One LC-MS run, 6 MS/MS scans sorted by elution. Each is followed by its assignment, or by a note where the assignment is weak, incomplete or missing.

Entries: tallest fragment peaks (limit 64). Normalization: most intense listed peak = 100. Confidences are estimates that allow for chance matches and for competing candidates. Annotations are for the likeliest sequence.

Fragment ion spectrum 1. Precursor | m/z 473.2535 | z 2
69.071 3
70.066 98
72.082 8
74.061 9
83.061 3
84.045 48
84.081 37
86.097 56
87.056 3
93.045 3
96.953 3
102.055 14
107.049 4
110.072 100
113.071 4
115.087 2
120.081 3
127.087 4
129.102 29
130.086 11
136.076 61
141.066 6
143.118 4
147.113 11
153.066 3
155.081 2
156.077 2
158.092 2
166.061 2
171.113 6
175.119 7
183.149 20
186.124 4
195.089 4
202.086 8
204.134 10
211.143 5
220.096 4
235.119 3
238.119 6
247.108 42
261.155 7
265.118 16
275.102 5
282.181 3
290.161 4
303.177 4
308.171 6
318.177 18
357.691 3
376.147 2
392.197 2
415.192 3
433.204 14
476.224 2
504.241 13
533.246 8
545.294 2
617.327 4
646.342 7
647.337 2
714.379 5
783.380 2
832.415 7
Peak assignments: 147.113 y1 +K | 204.134 y2 +G | 318.177 y3 +N | 832.415 y8 | 171.113 b2 +LG | 129.102 y1-18 | 130.086 y1-17 | 186.124 y2-18 | 143.118 a2 | 74.061 immonium T | 84.045 immonium E-18 | 84.081 immonium K-17 | 86.097 immonium L/I | 87.056 immonium N | 102.055 immonium E
Sequence: LGENITNGK (confidence 45%); LGQSIEGGGK (confidence 40%); another sequence or form (confidence 15%)
The fragments do not clearly separate these candidates.
Measured neutral mass: 944.492 Da

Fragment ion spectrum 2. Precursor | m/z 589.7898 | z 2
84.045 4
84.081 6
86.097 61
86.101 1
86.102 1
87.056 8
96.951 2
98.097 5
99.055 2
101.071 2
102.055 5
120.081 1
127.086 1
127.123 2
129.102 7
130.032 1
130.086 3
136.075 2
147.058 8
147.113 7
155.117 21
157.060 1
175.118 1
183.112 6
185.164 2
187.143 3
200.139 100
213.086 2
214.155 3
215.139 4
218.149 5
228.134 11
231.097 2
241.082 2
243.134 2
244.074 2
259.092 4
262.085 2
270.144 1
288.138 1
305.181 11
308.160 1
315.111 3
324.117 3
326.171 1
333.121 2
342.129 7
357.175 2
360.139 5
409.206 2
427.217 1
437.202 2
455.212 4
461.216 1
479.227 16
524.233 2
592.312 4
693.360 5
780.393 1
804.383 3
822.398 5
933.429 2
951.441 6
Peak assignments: none
Sequence: unknown
Measured neutral mass: 1177.565 Da

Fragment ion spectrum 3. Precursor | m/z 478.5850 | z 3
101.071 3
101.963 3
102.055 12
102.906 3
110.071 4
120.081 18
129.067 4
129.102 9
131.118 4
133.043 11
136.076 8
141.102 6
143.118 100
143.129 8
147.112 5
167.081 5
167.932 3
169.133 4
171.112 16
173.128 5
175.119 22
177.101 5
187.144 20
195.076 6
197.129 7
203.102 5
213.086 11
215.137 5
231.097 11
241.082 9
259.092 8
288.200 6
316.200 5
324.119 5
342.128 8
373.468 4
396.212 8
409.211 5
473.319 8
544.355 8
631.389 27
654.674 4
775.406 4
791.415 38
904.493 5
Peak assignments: none
Sequence: no reliable match
Measured neutral mass: 1432.733 Da

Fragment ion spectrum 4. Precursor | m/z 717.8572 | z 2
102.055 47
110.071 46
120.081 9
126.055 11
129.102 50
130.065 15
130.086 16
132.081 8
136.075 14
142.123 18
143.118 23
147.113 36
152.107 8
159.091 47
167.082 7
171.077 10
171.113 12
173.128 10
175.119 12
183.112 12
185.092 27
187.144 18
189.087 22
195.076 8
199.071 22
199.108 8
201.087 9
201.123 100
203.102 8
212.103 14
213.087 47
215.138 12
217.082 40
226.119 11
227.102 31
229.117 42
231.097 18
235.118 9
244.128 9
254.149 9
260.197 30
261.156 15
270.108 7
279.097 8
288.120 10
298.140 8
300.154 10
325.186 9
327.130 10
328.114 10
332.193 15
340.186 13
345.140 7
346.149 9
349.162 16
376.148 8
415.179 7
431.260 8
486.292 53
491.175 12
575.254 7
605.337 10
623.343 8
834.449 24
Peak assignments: 147.113 y1 +K | 261.156 y2 +N | 332.193 y3 +A | 431.260 y4 +V | 215.138 b2 +LT | 129.102 y1-18 | 130.086 y1-17 | 244.128 y2-17 | 187.144 a2 | 136.075 immonium Y
Sequence: LTPDYDALDVANK (confidence 70%); another sequence or form (confidence 30%)
Measured neutral mass: 1433.700 Da

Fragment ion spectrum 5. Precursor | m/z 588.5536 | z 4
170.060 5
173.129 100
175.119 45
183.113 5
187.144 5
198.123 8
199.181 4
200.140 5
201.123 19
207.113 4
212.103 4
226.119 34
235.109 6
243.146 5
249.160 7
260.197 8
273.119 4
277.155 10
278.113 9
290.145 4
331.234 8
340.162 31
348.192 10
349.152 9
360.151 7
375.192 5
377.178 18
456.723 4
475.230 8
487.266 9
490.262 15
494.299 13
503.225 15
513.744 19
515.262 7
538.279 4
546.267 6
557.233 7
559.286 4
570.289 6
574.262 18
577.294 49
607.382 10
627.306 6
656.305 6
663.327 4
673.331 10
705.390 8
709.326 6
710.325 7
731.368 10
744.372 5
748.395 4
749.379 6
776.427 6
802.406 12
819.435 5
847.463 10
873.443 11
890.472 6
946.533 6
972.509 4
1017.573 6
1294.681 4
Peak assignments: none
Sequence: unassigned
Measured neutral mass: 2350.185 Da

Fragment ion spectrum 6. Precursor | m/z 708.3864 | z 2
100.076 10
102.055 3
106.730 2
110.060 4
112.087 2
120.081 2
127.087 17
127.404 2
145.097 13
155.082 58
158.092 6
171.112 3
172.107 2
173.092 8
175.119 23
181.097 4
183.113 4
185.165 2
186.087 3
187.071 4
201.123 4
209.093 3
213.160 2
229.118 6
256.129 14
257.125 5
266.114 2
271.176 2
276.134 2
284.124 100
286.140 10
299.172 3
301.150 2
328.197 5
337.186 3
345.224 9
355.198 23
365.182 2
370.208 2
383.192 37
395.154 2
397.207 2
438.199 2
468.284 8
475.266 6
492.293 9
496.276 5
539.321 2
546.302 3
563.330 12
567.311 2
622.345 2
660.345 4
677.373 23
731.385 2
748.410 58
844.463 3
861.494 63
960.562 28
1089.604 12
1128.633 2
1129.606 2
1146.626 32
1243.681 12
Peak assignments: 175.119 y1 +R | 345.224 y3 +GL | 492.293 y4 +F | 563.330 y5 +A | 677.373 y6 +N | 748.410 y7 +A | 861.494 y8 +L | 960.562 y9 +V | 1089.604 y10 +E | 1146.626 y11 +G | 1243.681 y12 +P | 622.345 y12(2+) | 173.092 b2 +AT | 158.092 y1-17 | 271.176 y2-17 | 328.197 y3-17 | 475.266 y4-17 | 546.302 y5-17 | 660.345 y6-17 | 731.385 y7-17 | 844.463 y8-17 | 1129.606 y11-17 | 155.082 b2-18 | 438.199 b5-18 | 145.097 a2 | 171.112 int. GL | 185.165 int. VL-28 | 186.087 int. AN | 187.071 int. GE | 201.123 int. EV-28 | 213.160 int. VL | 229.118 int. EV | 256.129 int. TPG | 257.125 int. ANA | 266.114 int. PGE-18 | 276.134 int. AFG | 284.124 int. PGE | 286.140 int. GEV | 299.172 int. LAN | 370.208 int. LANA | 383.192 int. PGEV | 496.276 int. PGEVL | 567.311 int. PGEVLA | 102.055 immonium E | 112.087 immonium R-17 | 120.081 immonium F
Sequence: ATPGEVLANAFGLR (confidence 98%)
Elemental formula: C63H102N18O19 | Calculated monoisotopic mass: 1414.7569 Da | Backbone bonds with an ion: 11 of 13 | Measured neutral mass: 1414.758 Da | Residues the ladder does not order: A1-T2, G12-L13

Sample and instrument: The digestion used trypsin. Ions fragmented via HCD.